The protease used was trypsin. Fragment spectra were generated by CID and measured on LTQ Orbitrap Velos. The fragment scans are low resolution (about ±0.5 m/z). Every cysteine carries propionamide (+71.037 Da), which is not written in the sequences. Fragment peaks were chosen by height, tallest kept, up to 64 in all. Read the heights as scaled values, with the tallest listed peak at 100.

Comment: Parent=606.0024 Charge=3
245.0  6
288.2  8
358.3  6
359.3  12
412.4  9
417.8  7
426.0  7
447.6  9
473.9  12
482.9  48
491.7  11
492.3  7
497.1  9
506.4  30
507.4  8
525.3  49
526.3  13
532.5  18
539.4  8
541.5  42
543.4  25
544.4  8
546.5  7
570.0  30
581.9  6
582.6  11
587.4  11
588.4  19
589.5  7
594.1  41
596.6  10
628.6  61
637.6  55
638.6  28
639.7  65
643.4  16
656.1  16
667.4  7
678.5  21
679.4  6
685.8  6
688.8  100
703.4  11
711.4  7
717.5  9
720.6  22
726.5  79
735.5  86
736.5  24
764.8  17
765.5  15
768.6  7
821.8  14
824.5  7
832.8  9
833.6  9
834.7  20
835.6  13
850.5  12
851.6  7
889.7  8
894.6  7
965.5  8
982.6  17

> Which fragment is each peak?
359.3 y3 +ALR
506.4 y4 +F
678.5 y6 +AT
735.5 y7 +G
834.7 y8 +V
417.8 y8^2
497.1 y10^2 +SA
637.6 y13^2 +PAI
543.4 b5
711.4 b7 +PA
824.5 b8 +I
982.6 b10 +SA
541.5 b11^2 +V
570.0 b12^2 +G
656.1 b14^2 +AT
764.8 b16^2 +FA
821.8 b17^2 +L
717.5 y7-H2O
628.6 y13-H2O^2
525.3 b5-H2O
894.6 b9-NH3
482.9 b10-H2O^2
532.5 b11-H2O^2
596.6 b13-H2O^2
720.6 b15-H2O^2
507.4 y4+i
679.4 y6+i
736.5 y7+i
835.6 y8+i

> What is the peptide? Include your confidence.
ESVNIPAISAVGATFALR
Conf.: very high, 99%
Could also be: none

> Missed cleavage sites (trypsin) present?
It has none.

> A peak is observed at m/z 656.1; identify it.
The annotation at m/z 656.1 is b14^2, which stands for the first 14 residues (ESVNIPAISAVGAT), charge 2+.